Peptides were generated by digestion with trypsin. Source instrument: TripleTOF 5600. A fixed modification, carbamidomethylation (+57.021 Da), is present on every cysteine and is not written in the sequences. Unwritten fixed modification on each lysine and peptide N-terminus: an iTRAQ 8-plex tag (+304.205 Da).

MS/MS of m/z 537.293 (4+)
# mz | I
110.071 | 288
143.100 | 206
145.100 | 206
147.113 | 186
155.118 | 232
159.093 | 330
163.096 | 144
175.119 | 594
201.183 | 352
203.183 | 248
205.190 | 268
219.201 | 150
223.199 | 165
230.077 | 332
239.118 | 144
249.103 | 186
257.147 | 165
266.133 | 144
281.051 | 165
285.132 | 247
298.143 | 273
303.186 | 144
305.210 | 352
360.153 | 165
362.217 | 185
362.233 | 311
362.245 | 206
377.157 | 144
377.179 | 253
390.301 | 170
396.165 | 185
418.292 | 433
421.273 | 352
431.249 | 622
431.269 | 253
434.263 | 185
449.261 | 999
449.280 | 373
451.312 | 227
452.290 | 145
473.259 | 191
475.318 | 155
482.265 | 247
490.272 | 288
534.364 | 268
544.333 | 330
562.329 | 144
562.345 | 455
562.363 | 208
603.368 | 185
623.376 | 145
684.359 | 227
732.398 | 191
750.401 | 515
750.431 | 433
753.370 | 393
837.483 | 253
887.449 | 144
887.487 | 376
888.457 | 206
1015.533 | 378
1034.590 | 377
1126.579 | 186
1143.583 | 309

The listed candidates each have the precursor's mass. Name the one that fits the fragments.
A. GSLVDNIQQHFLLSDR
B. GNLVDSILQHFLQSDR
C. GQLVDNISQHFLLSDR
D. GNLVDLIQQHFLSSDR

GSLVDNIQQHFLLSDR, option A. Match counts for b and y ions: 9 for A, 4 for B, 7 for C and 3 for D.

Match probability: 0.99
Interpreted peaks:
mz,ion
110.071,imm. H
175.119,y1
305.210,whole tag
360.153,y3-NH3
362.233,b1
377.179,y3
421.273,a2
431.249,b2-H2O
449.261,b2
534.364,a3
544.333,b3-H2O
562.345,b3
732.398,y6-H2O
750.401,y6
887.487,y7
1015.533,y8
1126.579,y9-NH3
1143.583,y9